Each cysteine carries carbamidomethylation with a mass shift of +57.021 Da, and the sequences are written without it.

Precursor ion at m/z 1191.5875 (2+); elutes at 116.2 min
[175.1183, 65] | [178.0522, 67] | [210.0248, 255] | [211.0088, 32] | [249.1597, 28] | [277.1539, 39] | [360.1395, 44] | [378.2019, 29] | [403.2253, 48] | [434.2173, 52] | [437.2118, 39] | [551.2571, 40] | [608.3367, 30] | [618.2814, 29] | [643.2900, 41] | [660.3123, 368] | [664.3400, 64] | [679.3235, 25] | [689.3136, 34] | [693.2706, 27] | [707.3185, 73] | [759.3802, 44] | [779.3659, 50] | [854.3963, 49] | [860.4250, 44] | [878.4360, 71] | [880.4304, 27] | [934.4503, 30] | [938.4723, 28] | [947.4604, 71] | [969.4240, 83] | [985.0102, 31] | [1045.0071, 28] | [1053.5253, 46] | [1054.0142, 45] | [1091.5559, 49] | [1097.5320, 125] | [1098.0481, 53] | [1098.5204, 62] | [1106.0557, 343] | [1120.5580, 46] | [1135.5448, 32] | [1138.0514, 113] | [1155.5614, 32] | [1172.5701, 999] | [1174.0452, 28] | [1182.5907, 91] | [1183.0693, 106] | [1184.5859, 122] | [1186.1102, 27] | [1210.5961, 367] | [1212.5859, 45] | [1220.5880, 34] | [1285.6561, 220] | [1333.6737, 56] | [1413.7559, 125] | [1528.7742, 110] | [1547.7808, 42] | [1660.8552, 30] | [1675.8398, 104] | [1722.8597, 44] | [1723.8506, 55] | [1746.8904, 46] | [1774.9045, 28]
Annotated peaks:
y1 +R	175.1183
y3 +MQ	434.2173
y5 +PE	660.3123
y6 +V	759.3802
y7 +T	860.4250
y8 +S	947.4604
y10 +PQ	1172.5701
y11 +L	1285.6561
y12 +K	1413.7559
y13 +D	1528.7742
y14 +F	1675.8398
y15 +A	1746.8904
y16 2+ +E	938.4723
y18 2+ +TE	1053.5253
b2 +LY	277.1539
b3 +T	378.2019
b6 +EEA	707.3185
b7 +F	854.3963
b8 +D	969.4240
b10 +KL	1210.5961
b15	1722.8597
y5-NH3	643.2900
y10-NH3	1155.5614
y18-NH3 2+	1045.0071
b5-H2O	618.2814
b6-H2O	689.3136
a2	249.1597
precursor-H2O 2+	1182.5907
precursor-NH3 2+	1183.0693
int TEE	360.1395
b15 iso1	1723.8506
Potential peptides:
1) LYTEEAFDKLPQSTVPEMQR - near certain
Molecular formula: C105H164N26O35S; Monoisotopic mass: 2381.1573 Da; Mass error: +1.3 ppm; Protein match: Probable ATP-dependent RNA helicase DHX35 (DHX35, Q9H5Z1); Residues: 405-424; Organism: Homo sapiens

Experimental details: Species listed for the study: Homo sapiens and Mus musculus. Cleaved with trypsin. Spectra from Q Exactive.